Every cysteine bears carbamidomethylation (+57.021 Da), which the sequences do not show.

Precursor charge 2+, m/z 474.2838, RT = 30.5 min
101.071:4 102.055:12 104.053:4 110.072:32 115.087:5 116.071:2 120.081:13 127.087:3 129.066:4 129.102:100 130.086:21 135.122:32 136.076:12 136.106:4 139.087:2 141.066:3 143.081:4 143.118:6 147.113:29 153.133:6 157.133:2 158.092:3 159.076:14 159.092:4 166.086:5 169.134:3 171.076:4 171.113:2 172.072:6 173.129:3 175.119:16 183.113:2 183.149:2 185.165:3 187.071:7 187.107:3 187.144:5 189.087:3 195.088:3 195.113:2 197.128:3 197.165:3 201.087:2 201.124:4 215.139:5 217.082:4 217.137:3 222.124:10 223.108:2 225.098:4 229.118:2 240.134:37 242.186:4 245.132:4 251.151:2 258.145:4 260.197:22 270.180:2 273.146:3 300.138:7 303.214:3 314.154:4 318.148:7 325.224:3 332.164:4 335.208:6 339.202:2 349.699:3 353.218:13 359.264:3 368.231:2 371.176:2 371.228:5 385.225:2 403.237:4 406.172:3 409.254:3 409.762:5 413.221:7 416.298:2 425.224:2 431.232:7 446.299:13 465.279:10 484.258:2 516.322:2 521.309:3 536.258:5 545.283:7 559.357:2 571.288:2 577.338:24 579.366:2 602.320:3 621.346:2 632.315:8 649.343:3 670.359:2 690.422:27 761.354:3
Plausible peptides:
1. EKIMSVIK (99%)
Mass error: +1.0 ppm
Matched intensity: 51%
Backbone bonds with an ion: 7 of 7
Protein match: Sarcoplasmic/endoplasmic reticulum calcium ATPase 1 (Atp2a1, Q8R429)
Location: 543-550
Protein's organism: Mus musculus
Peak assignments: a1 (102.055); imm(M) (104.053); y1-18 (129.102); y1-17 (130.086); y1 (147.113); y4-17(2+) (215.139); b2-18 (240.134); y2-18 (242.186); b2 (258.145); y2 (260.197); int. MSV-18 (300.138); int. IMS-18 (314.154); int. MSV (318.148); int. IMS (332.164); b3-18 (353.218); y3 (359.264); b3 (371.228); y7(2+) (409.762); int. IMSV (431.232); y4 (446.299); parent-18(2+) (465.279); b4-18 (484.258); b5-18 (571.288); y5 (577.338); b6-18 (670.359); y6 (690.422)

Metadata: The sample material stems from Mus musculus. Male mice were fed a heavy-lysine SILAC diet for 3-week pulses at different ages (weaning to 7 weeks, with or without a 3-week light chase; 12–15 weeks; 42–45 weeks). The study measured new protein incorporation into cartilage, bone, skin and plasma to follow proteome turnover during skeletal growth and ageing. Sample details: treatment: pulsed SILAC heavy lysine diet. Peptides were generated by digestion with trypsin. Spectra were acquired by HCD fragmentation.